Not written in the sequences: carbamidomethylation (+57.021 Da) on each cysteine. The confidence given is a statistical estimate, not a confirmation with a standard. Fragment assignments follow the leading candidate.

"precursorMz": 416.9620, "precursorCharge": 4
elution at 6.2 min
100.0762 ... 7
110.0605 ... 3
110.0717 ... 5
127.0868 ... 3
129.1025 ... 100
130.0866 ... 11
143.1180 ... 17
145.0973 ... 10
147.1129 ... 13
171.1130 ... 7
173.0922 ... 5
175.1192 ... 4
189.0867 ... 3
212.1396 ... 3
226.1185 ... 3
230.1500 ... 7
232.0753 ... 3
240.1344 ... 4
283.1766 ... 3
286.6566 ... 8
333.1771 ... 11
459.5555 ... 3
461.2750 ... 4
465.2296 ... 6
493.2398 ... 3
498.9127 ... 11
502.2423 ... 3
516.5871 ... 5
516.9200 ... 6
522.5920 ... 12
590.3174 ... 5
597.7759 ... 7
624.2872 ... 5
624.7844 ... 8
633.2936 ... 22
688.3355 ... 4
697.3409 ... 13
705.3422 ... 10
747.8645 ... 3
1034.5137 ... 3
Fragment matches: 129.10 (y(1)-H2O); 130.09 (y(1)-NH3); 143.12 (a(2)); 145.10 (internal-AT-CO); 147.11 (y(1)); 171.11 (b(2)); 173.09 (internal-AT); 212.14 (internal-TK-H2O); 230.15 (internal-TK); 232.08 (internal-AC); 286.66 (y(5)-H2O++); 333.18 (y(3)); 461.28 (y(4)); 465.23 (y(12)+++); 498.91 (y(13)+++); 522.59 (y(14)+++); 590.32 (y(5)); 597.78 (y(10)++); 624.29 (y(11)-H2O++); 624.78 (y(11)-NH3++); 633.29 (y(11)++); 688.34 (y(12)-H2O++); 697.34 (y(12)++); 705.34 (y(6)); 747.86 (y(13)++); 1034.51 (y(9))
Proposed sequence: VATKACSNKDEKGEK [99%]
PTMs: only the fixed ones | Precursor mass error: -0.6 ppm | Matched intensity: 85% | Protein match: A-kinase anchor protein 4 (AKAP4, Q5JQC9) | Residues: 518-532 | Taxon: Homo sapiens | Measured neutral mass: 1663.819 Da

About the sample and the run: The sample is from Homo sapiens. The sample: material: ejaculated spermatozoa. Proteins were proteolysed with trypsin. Fragment ions were generated by HCD.